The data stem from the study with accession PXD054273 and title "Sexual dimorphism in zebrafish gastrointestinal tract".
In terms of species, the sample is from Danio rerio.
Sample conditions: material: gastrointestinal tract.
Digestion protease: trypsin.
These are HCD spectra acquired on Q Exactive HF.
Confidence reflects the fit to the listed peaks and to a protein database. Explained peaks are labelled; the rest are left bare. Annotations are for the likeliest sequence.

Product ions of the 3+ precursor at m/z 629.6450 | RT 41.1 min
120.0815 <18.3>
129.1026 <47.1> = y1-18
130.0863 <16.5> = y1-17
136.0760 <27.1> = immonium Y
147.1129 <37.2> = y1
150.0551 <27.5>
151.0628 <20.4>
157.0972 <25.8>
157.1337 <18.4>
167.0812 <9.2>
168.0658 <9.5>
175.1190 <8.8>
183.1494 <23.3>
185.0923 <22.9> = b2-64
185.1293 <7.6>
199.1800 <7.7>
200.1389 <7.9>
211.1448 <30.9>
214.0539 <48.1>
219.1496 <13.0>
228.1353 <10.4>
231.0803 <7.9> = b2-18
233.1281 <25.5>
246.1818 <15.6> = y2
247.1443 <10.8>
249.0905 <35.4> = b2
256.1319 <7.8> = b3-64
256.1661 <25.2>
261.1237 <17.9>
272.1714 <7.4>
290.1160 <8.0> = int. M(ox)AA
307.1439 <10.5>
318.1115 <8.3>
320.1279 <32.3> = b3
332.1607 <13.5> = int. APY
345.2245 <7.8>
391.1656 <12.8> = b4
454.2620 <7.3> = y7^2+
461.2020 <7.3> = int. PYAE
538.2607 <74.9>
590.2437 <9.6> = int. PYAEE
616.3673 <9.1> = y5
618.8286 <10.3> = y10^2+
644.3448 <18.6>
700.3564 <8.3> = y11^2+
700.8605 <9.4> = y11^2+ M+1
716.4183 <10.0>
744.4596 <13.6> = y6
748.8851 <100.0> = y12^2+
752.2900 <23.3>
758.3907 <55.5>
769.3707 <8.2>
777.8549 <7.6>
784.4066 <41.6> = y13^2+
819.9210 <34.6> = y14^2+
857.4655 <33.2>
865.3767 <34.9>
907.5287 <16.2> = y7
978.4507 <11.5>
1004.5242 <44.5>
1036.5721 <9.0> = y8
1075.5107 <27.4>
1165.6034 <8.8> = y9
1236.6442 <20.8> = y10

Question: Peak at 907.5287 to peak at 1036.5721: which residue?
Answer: With a residue mass of 129.0426, glutamate (E) matches the gap of 129.0434.

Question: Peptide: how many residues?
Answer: It contains 16 residues.

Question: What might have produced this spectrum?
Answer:
1) TM(ox)AAPYAEEYKEQLVK 99%
Likely co-fragmented peptide: GVVFVNGQNLGR (2+, m/z 630.35): 157.0972: b2; 175.1190: y1; 256.1661: b3; 345.2245: y3; 644.3448: y6; 758.3907: y7; 857.4655: y8; 1004.5242: y9